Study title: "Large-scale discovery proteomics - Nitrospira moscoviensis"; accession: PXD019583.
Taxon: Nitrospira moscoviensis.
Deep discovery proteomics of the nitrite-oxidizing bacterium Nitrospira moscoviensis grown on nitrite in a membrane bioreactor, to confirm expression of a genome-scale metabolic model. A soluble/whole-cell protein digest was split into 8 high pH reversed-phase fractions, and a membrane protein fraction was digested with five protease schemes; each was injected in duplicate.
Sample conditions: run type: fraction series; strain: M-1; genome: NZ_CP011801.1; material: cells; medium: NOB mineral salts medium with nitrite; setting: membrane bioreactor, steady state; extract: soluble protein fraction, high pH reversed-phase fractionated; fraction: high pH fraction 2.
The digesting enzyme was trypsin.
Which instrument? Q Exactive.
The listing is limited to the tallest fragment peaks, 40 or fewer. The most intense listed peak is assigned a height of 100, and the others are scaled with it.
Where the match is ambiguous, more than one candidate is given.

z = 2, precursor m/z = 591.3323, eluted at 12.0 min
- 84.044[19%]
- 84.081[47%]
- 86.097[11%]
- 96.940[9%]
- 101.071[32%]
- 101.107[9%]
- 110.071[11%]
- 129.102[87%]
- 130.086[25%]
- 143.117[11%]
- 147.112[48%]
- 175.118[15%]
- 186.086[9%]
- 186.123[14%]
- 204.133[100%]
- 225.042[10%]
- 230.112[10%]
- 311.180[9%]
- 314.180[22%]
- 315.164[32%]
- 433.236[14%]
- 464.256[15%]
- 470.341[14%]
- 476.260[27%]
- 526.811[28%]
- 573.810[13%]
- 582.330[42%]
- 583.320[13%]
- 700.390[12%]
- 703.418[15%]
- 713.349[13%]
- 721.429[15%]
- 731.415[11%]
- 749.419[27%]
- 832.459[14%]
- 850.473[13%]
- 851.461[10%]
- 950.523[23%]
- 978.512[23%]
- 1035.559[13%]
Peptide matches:
- EPVRPAVTQGK (confidence 0.99)
PTMs: none
Chemical formula: C51H88N16O16
Matched intensity: 77%
Cleavages seen: 6 of 10
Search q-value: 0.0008
Protein: Acetolactate synthase small subunit (ilvH, A0A0K2G8V2)
Residues: 157-167
Order not shown by the fragments: P2-R4, P5-V7
Marked peaks:
204.133 → y2
129.102 → y1-18
147.112 → y1
84.081 → Imm-K-17
582.330 → prec-18^2
101.071 → Imm-Q
315.164 → y3-17
526.811 → y10^2
749.419 → b7
130.086 → y1-17
978.512 → b9
314.180 → y3-18
84.044 → Imm-E-18
464.256 → b4-18
721.429 → a7
832.459 → b8-18
433.236 → y4
186.123 → y2-18
850.473 → b8
1035.559 → b10
700.390 → y7
731.415 → b7-18
230.112 → int TQ
101.107 → Imm-K
186.086 → int QG